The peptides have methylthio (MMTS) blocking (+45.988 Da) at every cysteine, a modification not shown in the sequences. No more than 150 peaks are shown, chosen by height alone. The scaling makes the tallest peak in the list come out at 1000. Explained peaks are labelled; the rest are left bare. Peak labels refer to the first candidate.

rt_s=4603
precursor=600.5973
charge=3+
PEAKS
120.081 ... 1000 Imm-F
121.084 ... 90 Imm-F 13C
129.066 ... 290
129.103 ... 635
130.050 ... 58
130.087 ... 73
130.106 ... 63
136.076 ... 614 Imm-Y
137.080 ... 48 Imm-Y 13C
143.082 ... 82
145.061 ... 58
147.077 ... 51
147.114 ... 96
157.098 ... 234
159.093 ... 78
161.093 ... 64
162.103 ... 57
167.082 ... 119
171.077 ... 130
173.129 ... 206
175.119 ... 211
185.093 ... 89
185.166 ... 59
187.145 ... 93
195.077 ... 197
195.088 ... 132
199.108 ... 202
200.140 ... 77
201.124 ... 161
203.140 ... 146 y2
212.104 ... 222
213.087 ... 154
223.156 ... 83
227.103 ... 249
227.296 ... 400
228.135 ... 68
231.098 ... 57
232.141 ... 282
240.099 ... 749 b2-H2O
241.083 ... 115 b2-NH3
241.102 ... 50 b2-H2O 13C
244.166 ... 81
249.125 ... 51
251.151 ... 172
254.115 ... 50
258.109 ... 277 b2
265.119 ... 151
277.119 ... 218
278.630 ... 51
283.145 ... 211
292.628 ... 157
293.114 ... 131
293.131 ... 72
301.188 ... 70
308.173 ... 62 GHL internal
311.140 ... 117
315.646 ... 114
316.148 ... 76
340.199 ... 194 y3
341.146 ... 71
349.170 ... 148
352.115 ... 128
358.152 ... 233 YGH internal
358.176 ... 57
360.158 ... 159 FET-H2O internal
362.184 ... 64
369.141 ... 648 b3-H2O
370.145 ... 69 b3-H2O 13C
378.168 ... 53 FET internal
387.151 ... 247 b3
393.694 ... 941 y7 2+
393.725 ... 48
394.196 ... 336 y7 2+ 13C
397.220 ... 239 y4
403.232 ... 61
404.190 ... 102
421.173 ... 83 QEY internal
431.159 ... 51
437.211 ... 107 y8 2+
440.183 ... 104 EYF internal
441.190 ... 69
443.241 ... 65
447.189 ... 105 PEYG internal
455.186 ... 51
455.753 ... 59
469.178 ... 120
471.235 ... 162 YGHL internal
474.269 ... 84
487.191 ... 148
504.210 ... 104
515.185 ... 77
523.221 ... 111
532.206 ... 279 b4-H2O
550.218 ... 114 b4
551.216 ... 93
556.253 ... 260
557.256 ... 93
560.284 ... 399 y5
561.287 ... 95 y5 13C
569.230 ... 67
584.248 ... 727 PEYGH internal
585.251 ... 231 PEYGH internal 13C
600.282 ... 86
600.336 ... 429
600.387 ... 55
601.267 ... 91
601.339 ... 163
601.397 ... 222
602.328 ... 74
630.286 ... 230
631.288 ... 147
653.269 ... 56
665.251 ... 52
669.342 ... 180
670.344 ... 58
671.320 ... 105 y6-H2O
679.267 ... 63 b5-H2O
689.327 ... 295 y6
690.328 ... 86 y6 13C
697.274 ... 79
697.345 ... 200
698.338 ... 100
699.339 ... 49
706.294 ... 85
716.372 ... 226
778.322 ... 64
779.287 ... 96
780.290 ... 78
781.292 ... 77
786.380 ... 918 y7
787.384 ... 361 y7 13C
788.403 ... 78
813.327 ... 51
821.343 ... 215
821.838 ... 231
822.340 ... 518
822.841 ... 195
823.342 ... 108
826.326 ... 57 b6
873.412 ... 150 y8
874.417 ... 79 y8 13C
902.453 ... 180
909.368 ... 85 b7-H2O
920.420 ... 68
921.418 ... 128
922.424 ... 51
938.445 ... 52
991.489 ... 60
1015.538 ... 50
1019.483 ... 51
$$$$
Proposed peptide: EQEYFETSPEYGHLA [secure]
Monoisotopic mass: 1798.7686 Da; Share of listed intensity explained: 44%; Cleavages seen: 11 of 14; Measured neutral mass: 1798.770 Da; Cleavage: one end was not made by the enzyme; Residues whose order the peaks leave open: E1-Q2, F5-E6, L14-A15

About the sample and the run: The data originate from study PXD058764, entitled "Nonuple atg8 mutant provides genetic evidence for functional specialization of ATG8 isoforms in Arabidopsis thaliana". Sample origin: Arabidopsis thaliana. Sample conditions: strain: Col-0; material: seedlings, 7-day-old; extract: streptavidin pull-down of biotinylated proteins, on-bead trypsin digest. The peptides result from digestion with trypsin. Spectra were recorded on Orbitrap Exploris 480 using HCD fragmentation.